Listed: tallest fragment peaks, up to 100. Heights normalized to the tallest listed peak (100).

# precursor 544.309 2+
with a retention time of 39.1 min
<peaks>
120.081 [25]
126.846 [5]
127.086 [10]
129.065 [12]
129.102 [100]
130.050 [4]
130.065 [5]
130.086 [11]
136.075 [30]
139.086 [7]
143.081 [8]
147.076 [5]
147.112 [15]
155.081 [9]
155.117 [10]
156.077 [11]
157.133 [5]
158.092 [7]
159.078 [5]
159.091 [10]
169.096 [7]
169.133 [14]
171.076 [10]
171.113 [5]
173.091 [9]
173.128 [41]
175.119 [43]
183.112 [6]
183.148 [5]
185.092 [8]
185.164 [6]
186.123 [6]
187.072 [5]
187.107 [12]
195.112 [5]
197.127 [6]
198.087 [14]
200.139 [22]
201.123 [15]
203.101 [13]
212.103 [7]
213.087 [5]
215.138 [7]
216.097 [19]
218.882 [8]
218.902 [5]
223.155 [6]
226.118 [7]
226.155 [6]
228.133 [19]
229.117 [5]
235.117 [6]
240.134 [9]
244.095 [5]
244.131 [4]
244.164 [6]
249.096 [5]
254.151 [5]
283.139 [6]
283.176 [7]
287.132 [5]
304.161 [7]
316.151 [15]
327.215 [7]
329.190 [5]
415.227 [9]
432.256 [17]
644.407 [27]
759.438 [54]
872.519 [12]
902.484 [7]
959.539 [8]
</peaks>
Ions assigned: b2 at 129.065, y1-17 at 158.092, y1 at 175.119, b3-18 at 198.087, b3 at 216.097, y2-17 at 287.132, y2 at 304.161, internal SLD at 316.151, y3-17 at 415.227, y3 at 432.256, y5 at 644.407, y6 at 759.438, y7 at 872.519
Sequence: GASLDVIKER
Confidence: firm, 99%
Mods: none
Chemical formula: C46H82N14O16
Bond coverage: 7 of 9
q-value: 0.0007
Cleavage: one end was not made by the enzyme

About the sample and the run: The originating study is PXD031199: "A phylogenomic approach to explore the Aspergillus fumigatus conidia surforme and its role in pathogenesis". Recorded for this sample: material: conidial surface peptides (trypsin shaving); medium: potato dextrose agar. The digest was prepared with trypsin. Instrument | Q Exactive HF.